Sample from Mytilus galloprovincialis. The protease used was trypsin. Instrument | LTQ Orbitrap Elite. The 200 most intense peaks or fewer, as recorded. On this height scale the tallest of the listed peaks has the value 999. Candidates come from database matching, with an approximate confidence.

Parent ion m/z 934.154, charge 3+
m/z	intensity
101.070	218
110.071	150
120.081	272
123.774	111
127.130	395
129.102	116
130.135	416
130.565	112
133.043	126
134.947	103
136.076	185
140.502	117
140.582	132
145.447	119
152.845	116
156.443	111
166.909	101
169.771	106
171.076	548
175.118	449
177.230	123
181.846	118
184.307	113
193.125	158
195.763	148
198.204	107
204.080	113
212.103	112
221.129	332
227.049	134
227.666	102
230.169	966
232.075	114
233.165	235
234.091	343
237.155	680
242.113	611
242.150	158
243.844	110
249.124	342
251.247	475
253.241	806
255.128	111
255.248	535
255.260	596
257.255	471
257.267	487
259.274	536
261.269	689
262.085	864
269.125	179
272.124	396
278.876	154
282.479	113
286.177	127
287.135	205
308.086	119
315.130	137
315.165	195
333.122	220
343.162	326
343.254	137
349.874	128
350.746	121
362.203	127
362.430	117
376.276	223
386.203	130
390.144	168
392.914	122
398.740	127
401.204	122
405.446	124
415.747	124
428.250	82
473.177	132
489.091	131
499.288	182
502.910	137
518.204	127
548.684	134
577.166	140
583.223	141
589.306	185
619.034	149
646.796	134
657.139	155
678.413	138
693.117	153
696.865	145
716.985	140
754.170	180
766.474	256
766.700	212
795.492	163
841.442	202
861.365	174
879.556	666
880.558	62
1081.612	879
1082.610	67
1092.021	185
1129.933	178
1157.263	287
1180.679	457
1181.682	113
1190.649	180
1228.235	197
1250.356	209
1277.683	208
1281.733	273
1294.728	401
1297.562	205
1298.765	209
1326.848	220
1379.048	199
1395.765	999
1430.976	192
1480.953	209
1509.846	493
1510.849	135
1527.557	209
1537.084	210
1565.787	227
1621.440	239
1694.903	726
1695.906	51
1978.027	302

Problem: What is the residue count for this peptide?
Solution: Peptide length = 24 residues.

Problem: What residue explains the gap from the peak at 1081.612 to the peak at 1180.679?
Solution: The spacing of 99.067 matches valine (V), whose residue mass is 99.068.

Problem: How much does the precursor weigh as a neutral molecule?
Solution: 2799.440 Da = 3 × (m/z − 1.00728).

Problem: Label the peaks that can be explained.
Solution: 101.070: Imm-Q, 120.081: Imm-F, 127.130: reporter, 130.135: reporter, 133.043: Imm-C(cam), 136.076: Imm-Y, 175.118: y1, 230.169: whole tag, 234.091: a2, 242.150: internal LAG, 262.085: b2, 269.125: internal GQT-H2O, 272.124: internal GVD, 286.177: internal ALT, 287.135: internal GQT, 315.165: internal TNV, 333.122: b3, 343.162: internal AGVD, 362.203: internal TFL, 390.144: b4, 401.204: internal DALT, 428.250: internal LTNV, 518.204: b5, 678.413: y3-NH3, 766.474: y4, 879.556: y5, 880.558: y5+i, 1081.612: y7, 1082.610: y7+i, 1180.679: y8, 1181.682: y8+i, 1277.683: y9-NH3, 1294.728: y9, 1395.765: y10, 1694.903: y13, 1695.906: y13+i

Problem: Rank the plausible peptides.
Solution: TC[Carbamidomethyl]AGQTFLAGVDALTNVSDLAYK[TMT6plex]R, probability 99%

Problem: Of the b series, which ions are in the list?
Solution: b2, b3, b4 and b5.

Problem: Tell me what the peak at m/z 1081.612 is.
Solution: m/z 1081.612 = y7; the last 7 residues (SDLAYKR), charge 1+.

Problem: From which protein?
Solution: Uncharacterized protein (MGAL_10B086024, A0A8B6DCX7), residues 108 to 131.

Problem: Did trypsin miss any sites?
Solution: Cleavage was missed after K23, for a total of 1.